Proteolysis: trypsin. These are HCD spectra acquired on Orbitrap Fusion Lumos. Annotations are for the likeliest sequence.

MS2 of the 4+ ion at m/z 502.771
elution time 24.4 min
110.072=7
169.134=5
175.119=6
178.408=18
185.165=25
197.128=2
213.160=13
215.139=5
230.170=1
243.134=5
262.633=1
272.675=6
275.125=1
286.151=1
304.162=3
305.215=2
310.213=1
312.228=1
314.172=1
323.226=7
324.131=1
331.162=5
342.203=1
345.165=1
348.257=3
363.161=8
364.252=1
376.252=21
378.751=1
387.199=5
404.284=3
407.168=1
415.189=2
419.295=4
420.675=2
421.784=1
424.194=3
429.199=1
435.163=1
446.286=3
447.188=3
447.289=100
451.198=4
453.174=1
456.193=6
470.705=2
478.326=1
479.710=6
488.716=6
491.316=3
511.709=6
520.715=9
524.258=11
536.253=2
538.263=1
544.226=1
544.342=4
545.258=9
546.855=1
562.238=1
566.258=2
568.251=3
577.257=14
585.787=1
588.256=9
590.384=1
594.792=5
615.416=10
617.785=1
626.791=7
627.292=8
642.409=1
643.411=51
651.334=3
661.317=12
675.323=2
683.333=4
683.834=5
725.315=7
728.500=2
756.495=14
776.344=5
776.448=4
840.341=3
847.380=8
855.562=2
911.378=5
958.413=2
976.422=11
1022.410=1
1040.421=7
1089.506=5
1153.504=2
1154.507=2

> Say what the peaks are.
y1 +R = 175.119; y2 +E = 304.162; y3 +M(ox) = 451.198; y4 +H = 588.256; y5 +H = 725.315; y5++ = 363.161; y6 +D = 840.341; y6++ = 420.675; y7 +A = 911.378; y7++ = 456.193; y8 +E = 1040.421; y8++ = 520.715; y9 +I = 1153.504; y9++ = 577.257; y10++ +V = 626.791; y11++ +L = 683.333; b1 +(tmtpro)-A = 376.252; b2 +A = 447.289; b3 +P = 544.342; b4 +V = 643.411; b5 +L = 756.495; b6 +V = 855.562; y2-H2O = 286.151; y3-CH4SO = 387.199; y4-CH4SO = 524.258; y5-CH4SO = 661.317; y5-CH4SO++ = 331.162; y6-CH4SO = 776.344; y7-CH4SO = 847.380; y7-CH4SO++ = 424.194; y7-H2O++ = 447.188; y8-CH4SO = 976.422; y8-H2O = 1022.410; y8-CH4SO++ = 488.716; y8-H2O++ = 511.709; y9-CH4SO = 1089.506; y9-CH4SO++ = 545.258; y9-H2O++ = 568.251; y10-CH4SO++ = 594.792; y10-H2O++ = 617.785; y11-CH4SO++ = 651.334; a1 = 348.257; a2 = 419.295; a4 = 615.416; a5 = 728.500; int(PV-CO) = 169.134; int(VL-CO) = 185.165; int(PV) = 197.128; int(VL) = 213.160; int(IE-CO) = 215.139; int(IE) = 243.134; int(HH) = 275.125; int(PVL) = 310.213; int(VLV) = 312.228; int(IEA) = 314.172; int(ADH) = 324.131; int(VIE) = 342.203; int(IEAD) = 429.199; int(EADH) = 453.174; imm H = 110.072; intact tag = 305.215; y10++ isotope = 627.292; y11++ isotope = 683.834; y9 isotope = 1154.507

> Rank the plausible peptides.
(tmtpro)-AAPVLVIEADHHM(ox)ER (prob. 99%)

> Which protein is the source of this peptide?
Thymidine kinase 2, mitochondrial (TK2, O00142), residues 229 to 243.

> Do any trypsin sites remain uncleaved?
There are none.